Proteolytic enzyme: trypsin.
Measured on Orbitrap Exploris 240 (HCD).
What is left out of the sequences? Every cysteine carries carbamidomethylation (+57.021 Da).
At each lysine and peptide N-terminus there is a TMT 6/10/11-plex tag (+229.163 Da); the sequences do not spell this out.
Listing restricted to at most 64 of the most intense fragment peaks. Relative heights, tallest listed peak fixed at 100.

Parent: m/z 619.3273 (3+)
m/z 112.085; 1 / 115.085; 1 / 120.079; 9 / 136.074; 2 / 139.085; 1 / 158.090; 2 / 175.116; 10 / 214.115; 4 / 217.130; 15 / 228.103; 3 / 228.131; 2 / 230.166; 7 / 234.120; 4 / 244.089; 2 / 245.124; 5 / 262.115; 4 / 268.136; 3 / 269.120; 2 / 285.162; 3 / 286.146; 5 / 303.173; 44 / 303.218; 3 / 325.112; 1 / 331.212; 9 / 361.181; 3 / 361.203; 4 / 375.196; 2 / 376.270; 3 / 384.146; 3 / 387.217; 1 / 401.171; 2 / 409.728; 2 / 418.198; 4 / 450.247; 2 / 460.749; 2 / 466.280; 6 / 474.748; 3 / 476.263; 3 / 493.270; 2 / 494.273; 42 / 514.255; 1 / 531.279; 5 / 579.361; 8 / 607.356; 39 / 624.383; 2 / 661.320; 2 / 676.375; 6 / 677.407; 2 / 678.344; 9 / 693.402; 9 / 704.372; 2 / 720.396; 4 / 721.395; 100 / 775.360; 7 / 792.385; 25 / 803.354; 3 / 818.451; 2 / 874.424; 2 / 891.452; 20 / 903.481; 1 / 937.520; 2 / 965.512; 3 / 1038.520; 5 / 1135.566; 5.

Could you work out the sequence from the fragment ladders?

Taking the precursor at m/z 619.3273 with its charge of 3+, we get a neutral mass of 1854.960 Da.

Beginning at water plus a proton (19.018), read the y ions from the C-terminus:
y1 175.116: +156.098 = R
y2 303.173: +128.057 = Q
y3 418.198: +115.025 = D
y4 531.279: +113.081 = L/I
y5 678.344: +147.065 = F
y6 792.385: +114.041 = N
y7 891.452: +99.067 = V
y8 1038.520: +147.068 = F
y9 1135.566: +97.046 = P
Gap from the last y ion to MH+: 720.40 = an unread stretch

For the b series, read from the N-terminus and start from a proton (1.007):
b1 331.212: +330.205 = T with the terminal +229.16
b2 494.273: +163.061 = Y
b3 607.356: +113.083 = L/I
b4 721.395: +114.039 = N
b5 818.451: +97.056 = P
b6 965.512: +147.061 = F

Result: TYINPFVNFLDQR, 1854.983 Da (calculated). Note that the steps do not separate L from I.

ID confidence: 99%
Labelled peaks: y1+ = 175.116 | y2+ = 303.173 | y3+ = 418.198 | y4+ = 531.279 | y5+ = 678.344 | y6+ = 792.385 | y7+ = 891.452 | y8+ = 1038.520 | y9+ = 1135.566 | b1+ = 331.212 | b2+ = 494.273 | b3+ = 607.356 | b4+ = 721.395 | b5+ = 818.451 | b6+ = 965.512 | y1-NH3+ = 158.090 | y2-H2O+ = 285.162 | y2-NH3+ = 286.146 | y3-NH3+ = 401.171 | y4-NH3+ = 514.255 | y5-NH3+ = 661.320 | y6-NH3+ = 775.360 | y7-NH3+ = 874.424 | b2-H2O+ = 476.263 | b4-NH3+ = 704.372 | a1+ = 303.218 | a2+ = 466.280 | a3+ = 579.361 | a4+ = 693.402 | a6+ = 937.520 | internal VN = 214.115 | internal PF-CO = 217.130 | internal IN = 228.131 | internal NF-CO = 234.120 | internal DQ = 244.089 | internal PF = 245.124 | internal NF = 262.115 | internal FVN = 361.181 | internal NFL = 375.196 | imm(R-NH3) = 112.085 | imm(F) = 120.079 | imm(Y) = 136.074 | intact tag = 230.166